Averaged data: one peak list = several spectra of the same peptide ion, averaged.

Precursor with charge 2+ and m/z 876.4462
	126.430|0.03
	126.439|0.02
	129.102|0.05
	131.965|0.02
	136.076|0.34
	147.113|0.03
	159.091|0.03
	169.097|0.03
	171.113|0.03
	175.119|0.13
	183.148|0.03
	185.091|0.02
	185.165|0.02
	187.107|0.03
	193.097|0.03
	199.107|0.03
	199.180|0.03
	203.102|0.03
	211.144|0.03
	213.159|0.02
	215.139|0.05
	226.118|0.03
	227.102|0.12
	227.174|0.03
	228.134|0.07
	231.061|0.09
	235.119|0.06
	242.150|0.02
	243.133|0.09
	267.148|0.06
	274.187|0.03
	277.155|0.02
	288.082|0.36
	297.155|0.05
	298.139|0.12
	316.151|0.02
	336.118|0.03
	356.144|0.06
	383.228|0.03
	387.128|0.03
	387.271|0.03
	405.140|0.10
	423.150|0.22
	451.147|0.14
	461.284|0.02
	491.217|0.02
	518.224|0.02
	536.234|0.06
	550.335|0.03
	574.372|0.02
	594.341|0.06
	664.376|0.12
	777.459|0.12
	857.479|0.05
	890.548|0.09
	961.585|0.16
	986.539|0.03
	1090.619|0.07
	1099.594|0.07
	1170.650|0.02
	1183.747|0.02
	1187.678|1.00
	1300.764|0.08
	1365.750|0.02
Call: DDGYLPEALLN(deam)YLVR, probability 99%
Mods: deamidation on N11 | Calculated mass: 1750.8778 Da | Bonds covered: 7 of 14 | Protein's organism: Escherichia coli | Residues the ladder does not order: L5-N11
Fragment ions:
136.076 → imm(Y)
175.119 → y1
231.061 → b2
274.187 → y2
288.082 → b3
298.139 → int(PEA)
336.118 → int(DGY)
387.271 → y3
423.150 → a4
451.147 → b4
550.335 → y4
1170.650 → y10-H2O

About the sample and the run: The material is from Escherichia coli. The peptide ions were fragmented by HCD.